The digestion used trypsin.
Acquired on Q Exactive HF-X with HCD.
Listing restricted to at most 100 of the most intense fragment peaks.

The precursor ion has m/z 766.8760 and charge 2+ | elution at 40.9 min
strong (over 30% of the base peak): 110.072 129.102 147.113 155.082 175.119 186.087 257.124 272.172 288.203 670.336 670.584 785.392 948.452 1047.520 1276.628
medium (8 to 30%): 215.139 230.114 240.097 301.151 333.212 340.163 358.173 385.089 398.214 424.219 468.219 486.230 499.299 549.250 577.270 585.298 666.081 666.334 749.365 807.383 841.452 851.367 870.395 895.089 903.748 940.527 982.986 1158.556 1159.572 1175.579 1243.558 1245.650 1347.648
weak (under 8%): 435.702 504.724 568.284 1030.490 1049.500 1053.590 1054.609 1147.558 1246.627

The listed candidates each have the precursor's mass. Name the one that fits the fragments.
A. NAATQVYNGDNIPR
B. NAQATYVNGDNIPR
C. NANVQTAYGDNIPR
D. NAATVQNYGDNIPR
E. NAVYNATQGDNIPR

A

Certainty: very strong
Fragment matches: y8 at 948.452, b2 at 186.087, y2 at 272.172, y9 at 1047.520, b3 at 257.124, y1 at 175.119, y11 at 1276.628, y7 at 785.392, y4 at 499.299, y10 at 1175.579, TQ internal at 230.114, b3-NH3 at 240.097, b4 at 358.173, b4-H2O at 340.163, b5-H2O at 468.219, y10-NH3 at 1158.556, b6 at 585.298, b5 at 486.230, b12-H2O at 1243.558, ATQ internal at 301.151, y9-NH3 at 1030.490
Probable second peptide in the scan: ALQHM[+15.9949]AAMSSAQIVSATAIHNK (3+, m/z 766.06): y1 at 147.113, y3 at 398.214, y8 at 841.452, b8 at 870.395, y9 at 940.527